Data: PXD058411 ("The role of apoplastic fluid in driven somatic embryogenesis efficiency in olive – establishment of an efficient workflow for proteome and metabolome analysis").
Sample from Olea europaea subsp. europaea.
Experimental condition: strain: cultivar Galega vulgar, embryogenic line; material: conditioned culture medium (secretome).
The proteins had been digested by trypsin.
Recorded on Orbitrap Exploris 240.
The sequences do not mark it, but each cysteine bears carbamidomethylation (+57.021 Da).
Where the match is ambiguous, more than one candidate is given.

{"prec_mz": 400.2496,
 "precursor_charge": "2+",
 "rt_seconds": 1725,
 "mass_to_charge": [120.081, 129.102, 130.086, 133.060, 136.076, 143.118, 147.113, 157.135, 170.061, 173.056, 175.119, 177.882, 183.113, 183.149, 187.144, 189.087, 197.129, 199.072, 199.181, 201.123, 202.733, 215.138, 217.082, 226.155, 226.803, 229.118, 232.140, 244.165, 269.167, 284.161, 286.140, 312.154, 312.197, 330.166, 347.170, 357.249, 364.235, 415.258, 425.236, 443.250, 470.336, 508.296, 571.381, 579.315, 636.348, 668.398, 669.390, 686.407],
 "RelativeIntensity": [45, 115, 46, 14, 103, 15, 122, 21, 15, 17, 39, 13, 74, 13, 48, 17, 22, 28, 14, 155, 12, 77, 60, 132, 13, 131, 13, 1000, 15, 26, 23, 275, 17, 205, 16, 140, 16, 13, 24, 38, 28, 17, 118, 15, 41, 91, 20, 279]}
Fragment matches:
147.113,y1
244.165,y2
357.249,y3
470.336,y4
571.381,y5
686.407,y6
229.118,b2
330.166,b3
443.250,b4
129.102,y1-H2O
130.086,y1-NH3
226.155,y2-H2O
668.398,y6-H2O
312.154,b3-H2O
425.236,b4-H2O
201.123,a2
187.144,internal TL-CO
189.087,internal DT-CO
197.129,internal TL-H2O
199.072,internal DT-H2O
215.138,internal TL
217.082,internal DT
Plausible peptides:
* IDTLLPK (99%)
Share of listed intensity explained: 83%
Cleavages seen: 6 of 6
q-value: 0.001
Cleavage: one end was not made by the enzyme
Order not shown by the fragments: none